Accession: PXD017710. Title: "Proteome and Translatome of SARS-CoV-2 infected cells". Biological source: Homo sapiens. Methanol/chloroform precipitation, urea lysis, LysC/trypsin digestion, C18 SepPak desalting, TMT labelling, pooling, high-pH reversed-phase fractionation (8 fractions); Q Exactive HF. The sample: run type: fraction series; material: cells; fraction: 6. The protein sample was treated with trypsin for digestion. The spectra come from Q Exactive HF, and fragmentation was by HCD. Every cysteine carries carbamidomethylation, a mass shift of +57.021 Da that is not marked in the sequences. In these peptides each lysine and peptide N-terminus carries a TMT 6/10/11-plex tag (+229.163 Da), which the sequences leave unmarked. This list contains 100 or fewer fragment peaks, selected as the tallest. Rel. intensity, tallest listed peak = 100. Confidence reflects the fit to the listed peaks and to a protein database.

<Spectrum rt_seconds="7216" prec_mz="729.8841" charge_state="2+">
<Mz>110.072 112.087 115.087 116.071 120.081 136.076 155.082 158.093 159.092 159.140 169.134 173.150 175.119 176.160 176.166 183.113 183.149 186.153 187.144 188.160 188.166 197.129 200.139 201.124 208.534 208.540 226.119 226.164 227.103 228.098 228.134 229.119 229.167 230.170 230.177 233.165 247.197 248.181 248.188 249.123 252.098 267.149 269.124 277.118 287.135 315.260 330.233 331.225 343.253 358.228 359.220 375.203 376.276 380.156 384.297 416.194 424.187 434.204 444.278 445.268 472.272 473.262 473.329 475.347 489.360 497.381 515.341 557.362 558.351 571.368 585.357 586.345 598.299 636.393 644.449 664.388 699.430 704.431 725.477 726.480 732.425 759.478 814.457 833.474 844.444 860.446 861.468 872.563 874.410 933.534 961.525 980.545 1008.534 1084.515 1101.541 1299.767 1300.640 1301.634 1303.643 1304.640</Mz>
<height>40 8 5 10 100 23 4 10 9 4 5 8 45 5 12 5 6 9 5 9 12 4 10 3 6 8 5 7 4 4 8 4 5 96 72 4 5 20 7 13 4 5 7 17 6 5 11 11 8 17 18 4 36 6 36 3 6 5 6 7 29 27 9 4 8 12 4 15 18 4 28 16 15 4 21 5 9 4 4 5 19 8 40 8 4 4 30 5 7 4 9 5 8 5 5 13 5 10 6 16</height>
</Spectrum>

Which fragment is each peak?
- 175.119: y1 +R
- 598.299: y4 +FFE
- 874.410: y6 +FE
- 1101.541: y8 +NI
- 358.228: b1 +Q
- 472.272: b2 +N
- 585.357: b3 +I
- 732.425: b4 +F
- 861.468: b5 +E
- 1008.534: b6 +F
- 158.093: y1-NH3
- 287.135: y2-NH3
- 434.204: y3-NH3
- 1084.515: y8-NH3
- 844.444: b5-NH3
- 330.233: a1
- 444.278: a2
- 557.362: a3
- 704.431: a4
- 833.474: a5
- 980.545: a6
- 375.203: internal-NIF
- 424.187: internal-FEF
- 112.087: R-NH3 immonium
- 120.081: F immonium
- 230.170: intact tag

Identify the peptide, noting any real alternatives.
QNIFEFFER
Certainty: very strong, 99%

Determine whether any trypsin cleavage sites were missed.
No, none.

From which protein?
CCAAT/enhancer-binding protein zeta (CEBPZ, Q03701), residues 164 to 172.

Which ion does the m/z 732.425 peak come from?
At m/z 732.425: b4, corresponding to the first 4 residues (QNIF), charge 1+.